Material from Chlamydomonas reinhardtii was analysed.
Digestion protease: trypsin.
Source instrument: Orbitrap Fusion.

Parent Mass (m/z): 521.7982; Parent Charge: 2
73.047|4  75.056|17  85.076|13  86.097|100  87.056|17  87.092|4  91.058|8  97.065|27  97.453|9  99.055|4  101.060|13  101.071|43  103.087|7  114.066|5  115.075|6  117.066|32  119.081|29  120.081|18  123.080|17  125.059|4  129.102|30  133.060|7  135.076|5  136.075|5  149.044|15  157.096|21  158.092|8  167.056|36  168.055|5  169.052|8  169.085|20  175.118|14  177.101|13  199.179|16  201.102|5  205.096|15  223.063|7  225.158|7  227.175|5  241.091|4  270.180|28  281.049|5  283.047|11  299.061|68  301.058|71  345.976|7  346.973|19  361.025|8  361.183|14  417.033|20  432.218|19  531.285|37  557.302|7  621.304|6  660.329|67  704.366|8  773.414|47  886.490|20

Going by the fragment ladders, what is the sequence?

The neutral mass of the precursor (m/z 521.7982, 2+) is 1041.582 Da.

The y-ion series, read from the C-terminus, with a start of 19.018 (water plus a proton):
y1 175.118: +156.100 = R
y(n) 361.183: +186.065 = maybe W, or A + D, or E + G; order not shown
y(n) 432.218: +71.035 = A
y(n) 531.285: +99.067 = V
y(n) 660.329: +129.044 = E
y(n) 773.414: +113.085 = L/I
y(n) 886.490: +113.076 = L/I
Final y -> MH+: 156.10 = maybe R, or G + V; order not shown

Series: b; read from: N-terminus; start: a proton (1.007):
b(n) 157.096: +156.089 = maybe R, or G + V; order not shown
b(n) 270.180: +113.084 = L/I

From these steps alone: [gap 156.089]LLEVA[gap 186.065]R. L is written for L/I.

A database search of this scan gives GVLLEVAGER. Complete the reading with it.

GV weighs 156.090, for the gap of 156.089.
GE weighs 186.064, for the gap of 186.065.
Whole peptide: calculated 1041.582 Da, measured 1041.582.

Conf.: 99%
Assignments: {"y1+": 175.118, "y3+": 361.183, "y4+": 432.218, "y5+": 531.285, "y6+": 660.329, "y7+": 773.414, "y8+": 886.490, "b2+": 157.096, "b3+": 270.180, "y1-NH3+": 158.092, "a2+": 129.102, "imm. L/I": 86.097}